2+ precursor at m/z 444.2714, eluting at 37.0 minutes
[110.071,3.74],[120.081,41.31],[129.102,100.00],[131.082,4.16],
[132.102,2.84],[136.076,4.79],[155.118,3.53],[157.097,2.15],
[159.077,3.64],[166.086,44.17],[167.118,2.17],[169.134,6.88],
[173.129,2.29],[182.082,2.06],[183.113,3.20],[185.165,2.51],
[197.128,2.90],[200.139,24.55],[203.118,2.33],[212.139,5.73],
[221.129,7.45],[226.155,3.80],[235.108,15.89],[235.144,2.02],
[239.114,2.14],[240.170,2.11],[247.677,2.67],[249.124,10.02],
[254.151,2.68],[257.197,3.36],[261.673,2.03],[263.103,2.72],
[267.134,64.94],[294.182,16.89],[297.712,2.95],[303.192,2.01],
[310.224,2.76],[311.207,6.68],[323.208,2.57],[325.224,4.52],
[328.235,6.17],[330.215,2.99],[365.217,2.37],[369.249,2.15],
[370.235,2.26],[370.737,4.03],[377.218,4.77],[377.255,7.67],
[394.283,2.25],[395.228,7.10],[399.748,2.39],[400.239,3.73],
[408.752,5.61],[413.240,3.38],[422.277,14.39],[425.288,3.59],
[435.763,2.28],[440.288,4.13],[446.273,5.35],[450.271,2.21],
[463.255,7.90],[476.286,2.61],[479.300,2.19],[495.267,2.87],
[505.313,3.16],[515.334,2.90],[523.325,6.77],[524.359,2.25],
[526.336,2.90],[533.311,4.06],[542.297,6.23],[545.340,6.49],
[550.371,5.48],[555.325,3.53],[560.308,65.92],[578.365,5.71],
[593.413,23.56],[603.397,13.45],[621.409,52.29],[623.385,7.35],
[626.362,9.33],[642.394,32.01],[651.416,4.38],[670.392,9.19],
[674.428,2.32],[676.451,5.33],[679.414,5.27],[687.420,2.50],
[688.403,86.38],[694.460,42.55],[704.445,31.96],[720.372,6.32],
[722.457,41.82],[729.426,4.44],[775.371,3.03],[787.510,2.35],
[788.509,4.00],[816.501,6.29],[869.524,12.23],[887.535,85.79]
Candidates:
  AKKPPVTF 99%
Error: +0.7 ppm | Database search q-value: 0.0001 | Stretches of unproven order: none
Annotated peaks:
* 120.081 = Imm-F
* 166.086 = y1
* 169.134 = internal PV-CO
* 183.113 = b2-NH3
* 197.128 = internal PV
* 200.139 = b2
* 226.155 = internal KP
* 249.124 = y2-H2O
* 257.197 = internal KK
* 261.673 = b5++
* 267.134 = y2
* 294.182 = internal PPV
* 310.224 = b3-H2O
* 311.207 = b6++
* 323.208 = internal KPP
* 328.235 = b3
* 395.228 = internal PPVT
* 399.748 = y7-H2O++
* 400.239 = y7-NH3++
* 408.752 = y7++
* 422.277 = internal KPPV
* 425.288 = b4
* 463.255 = y4
* 505.313 = b5-NH3
* 542.297 = y5-H2O
* 560.308 = y5
* 593.413 = a6
* 603.397 = b6-H2O
* 621.409 = b6
* 670.392 = y6-H2O
* 688.403 = y6
* 694.460 = a7
* 704.445 = b7-H2O
* 722.457 = b7
* 816.501 = y7
* 887.535 = precursor

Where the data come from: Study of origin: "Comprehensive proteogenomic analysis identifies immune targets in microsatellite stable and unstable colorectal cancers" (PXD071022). Species of origin: Homo sapiens. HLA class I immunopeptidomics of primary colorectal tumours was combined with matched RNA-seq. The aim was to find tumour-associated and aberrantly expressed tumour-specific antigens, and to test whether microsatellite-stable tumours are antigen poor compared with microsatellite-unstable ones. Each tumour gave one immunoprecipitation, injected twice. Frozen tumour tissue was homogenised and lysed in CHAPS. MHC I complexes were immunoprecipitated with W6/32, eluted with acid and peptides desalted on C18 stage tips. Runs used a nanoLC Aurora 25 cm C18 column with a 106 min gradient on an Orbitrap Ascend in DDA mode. Experimental condition: material: primary tumor tissue (colon); clinical group: colorectal adenocarcinoma; extract: HLA class I peptides (W6/32 immunoprecipitation). Protease digestion: not performed. MS instrument: Orbitrap Ascend.